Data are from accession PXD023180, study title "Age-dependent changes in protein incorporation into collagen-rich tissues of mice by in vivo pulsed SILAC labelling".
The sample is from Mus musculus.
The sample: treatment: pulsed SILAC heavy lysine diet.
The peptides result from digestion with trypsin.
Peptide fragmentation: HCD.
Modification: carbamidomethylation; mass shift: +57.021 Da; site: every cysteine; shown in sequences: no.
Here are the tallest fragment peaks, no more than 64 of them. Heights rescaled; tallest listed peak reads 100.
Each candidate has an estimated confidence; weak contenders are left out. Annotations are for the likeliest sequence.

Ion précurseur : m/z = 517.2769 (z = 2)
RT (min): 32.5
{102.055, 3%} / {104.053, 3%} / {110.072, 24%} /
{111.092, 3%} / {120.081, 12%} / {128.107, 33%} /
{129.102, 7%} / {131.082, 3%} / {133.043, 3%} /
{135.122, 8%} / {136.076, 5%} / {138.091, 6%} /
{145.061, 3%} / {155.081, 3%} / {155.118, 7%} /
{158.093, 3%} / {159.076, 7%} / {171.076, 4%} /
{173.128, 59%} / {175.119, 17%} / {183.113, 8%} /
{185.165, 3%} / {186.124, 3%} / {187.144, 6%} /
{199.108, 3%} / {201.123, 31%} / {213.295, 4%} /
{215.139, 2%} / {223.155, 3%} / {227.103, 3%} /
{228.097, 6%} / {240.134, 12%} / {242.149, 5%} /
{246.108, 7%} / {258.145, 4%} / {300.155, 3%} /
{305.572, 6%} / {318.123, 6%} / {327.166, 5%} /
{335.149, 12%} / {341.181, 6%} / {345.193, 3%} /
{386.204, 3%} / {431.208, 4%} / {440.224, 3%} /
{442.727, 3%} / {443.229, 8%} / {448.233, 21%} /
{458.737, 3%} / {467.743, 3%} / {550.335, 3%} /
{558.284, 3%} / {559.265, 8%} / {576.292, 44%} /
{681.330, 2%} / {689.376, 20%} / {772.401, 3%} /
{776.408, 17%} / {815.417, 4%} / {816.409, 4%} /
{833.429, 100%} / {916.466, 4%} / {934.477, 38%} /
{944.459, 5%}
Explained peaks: 175.119 y1 +R | 335.149 y2 +C | 448.233 y3 +L | 576.292 y4 +Q | 689.376 y5 +I | 345.193 y5 2+ | 776.408 y6 +S | 833.429 y7 +G | 934.477 y8 +T | 467.743 y8 2+ | 201.123 b2 +VT | 258.145 b3 +G | 158.093 y1-NH3 | 318.123 y2-NH3 | 431.208 y3-NH3 | 558.284 y4-H2O | 559.265 y4-NH3 | 815.417 y7-H2O | 816.409 y7-NH3 | 916.466 y8-H2O | 458.737 y8-H2O 2+ | 183.113 b2-H2O | 240.134 b3-H2O | 327.166 b4-H2O | 173.128 a2 | 131.082 int. TG-CO | 145.061 int. GS | 159.076 int. TG | 228.097 int. TGS-H2O | 242.149 int. IQ | 246.108 int. TGS | 386.204 int. GSIQ | 133.043 imm C(cam)
What it could be:
#1 VTGSIQLCR 99%
Mods: only the fixed ones
Calculated mass: 1032.5386 Da
Error: +0.6 ppm
Matched intensity: 72%
Backbone bonds with an ion: 8 of 8
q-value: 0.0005
From protein: Sarcoplasmic/endoplasmic reticulum calcium ATPase 1 (Atp2a1, Q8R429)
Specificity: one end was not made by the enzyme
Stretches of unproven order: none